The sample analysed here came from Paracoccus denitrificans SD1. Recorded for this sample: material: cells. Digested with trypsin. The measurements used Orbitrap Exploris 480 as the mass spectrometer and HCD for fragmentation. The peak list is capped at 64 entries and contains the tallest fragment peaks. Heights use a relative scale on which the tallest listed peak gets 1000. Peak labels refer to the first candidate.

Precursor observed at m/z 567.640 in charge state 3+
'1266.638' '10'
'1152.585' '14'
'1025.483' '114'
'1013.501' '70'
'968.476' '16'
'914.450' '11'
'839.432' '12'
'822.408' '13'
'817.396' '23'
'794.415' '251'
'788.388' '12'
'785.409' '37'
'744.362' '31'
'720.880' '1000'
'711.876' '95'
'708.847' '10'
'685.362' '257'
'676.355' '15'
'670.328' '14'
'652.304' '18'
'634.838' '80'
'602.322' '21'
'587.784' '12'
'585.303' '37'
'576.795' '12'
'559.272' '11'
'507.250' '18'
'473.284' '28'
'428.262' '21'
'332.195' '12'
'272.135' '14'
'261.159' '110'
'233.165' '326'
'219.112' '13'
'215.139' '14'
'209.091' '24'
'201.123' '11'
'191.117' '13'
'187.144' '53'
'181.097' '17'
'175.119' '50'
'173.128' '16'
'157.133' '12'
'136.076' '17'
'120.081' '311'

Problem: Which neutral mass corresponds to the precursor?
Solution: Applying (m/z − 1.00728) × 3 yields 1699.898 Da.

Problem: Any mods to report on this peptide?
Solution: Nope.

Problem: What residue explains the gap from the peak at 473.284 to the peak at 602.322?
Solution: Spacing 129.038 -> glutamate (E), residue mass 129.043.

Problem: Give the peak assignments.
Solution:
175.119  y1 +R
473.284  y4 +LAN
602.322  y5 +E
788.388  y7 +GE
1013.501  y9 +PQ
507.250  y9^2+
585.303  y10^2+ +R
634.838  y11^2+ +V
685.362  y12^2+ +T
720.880  y13^2+ +A
794.415  y14^2+ +F
261.159  b2 +LF
332.195  b3 +A
272.135  y2-NH3
1152.585  y10-NH3
576.795  y10-NH3^2+
676.355  y12-H2O^2+
711.876  y13-H2O^2+
785.409  y14-H2O^2+
233.165  a2
173.128  int(TV-CO)
191.117  int(FA-CO)
201.123  int(TV)
219.112  int(FA)
428.262  int(ATVR)
120.081  F immonium

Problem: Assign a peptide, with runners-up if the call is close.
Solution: LFATVRPQGEELANR
Assignment confidence: 99%
Other possibilities: nothing close

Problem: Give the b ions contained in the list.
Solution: b2 and b3.